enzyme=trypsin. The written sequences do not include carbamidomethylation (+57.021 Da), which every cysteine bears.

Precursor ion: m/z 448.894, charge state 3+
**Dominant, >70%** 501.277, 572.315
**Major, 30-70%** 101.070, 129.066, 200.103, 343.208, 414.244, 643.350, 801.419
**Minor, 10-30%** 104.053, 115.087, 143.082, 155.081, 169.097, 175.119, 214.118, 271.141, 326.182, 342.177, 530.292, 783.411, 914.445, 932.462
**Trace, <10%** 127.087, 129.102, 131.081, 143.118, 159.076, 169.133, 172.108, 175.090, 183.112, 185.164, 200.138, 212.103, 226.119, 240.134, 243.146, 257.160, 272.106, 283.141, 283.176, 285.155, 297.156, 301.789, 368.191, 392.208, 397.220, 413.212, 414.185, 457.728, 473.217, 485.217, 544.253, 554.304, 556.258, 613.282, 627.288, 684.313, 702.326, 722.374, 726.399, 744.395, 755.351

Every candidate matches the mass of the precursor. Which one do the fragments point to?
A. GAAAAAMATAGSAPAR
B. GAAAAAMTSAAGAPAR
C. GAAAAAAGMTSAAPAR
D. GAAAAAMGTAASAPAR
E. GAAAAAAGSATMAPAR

Answer D: GAAAAAMGTAASAPAR. b and y ion matches: 13 for A, 12 for B, 12 for C, 17 for D and 10 for E.

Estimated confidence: very strong
Peak identities:
| m/z | ion |
|---|---|
| 175.119 | y1 |
| 343.208 | y3 |
| 172.108 | y3²⁺ |
| 414.244 | y4 |
| 501.277 | y5 |
| 572.315 | y6 |
| 643.350 | y7 |
| 744.395 | y8 |
| 801.419 | y9 |
| 932.462 | y10 |
| 129.066 | b2 |
| 200.103 | b3 |
| 271.141 | b4 |
| 342.177 | b5 |
| 413.212 | b6 |
| 544.253 | b7 |
| 702.326 | b9 |
| 326.182 | y3-NH3 |
| 397.220 | y4-NH3 |
| 554.304 | y6-H2O |
| 783.411 | y9-H2O |
| 392.208 | y9-H2O²⁺ |
| 914.445 | y10-H2O |
| 457.728 | y10-H2O²⁺ |
| 684.313 | b9-H2O |
| 755.351 | b10-H2O |
| 101.070 | a2 |
| 243.146 | a4 |
| 115.087 | internal AA-CO |
| 131.081 | internal GT-CO |
| 143.082 | internal AA |
| 159.076 | internal GT |
| 169.097 | internal AP |
| 214.118 | internal AAA |
| 240.134 | internal APA |
| 285.155 | internal AAAA |
| 104.053 | imm(M) |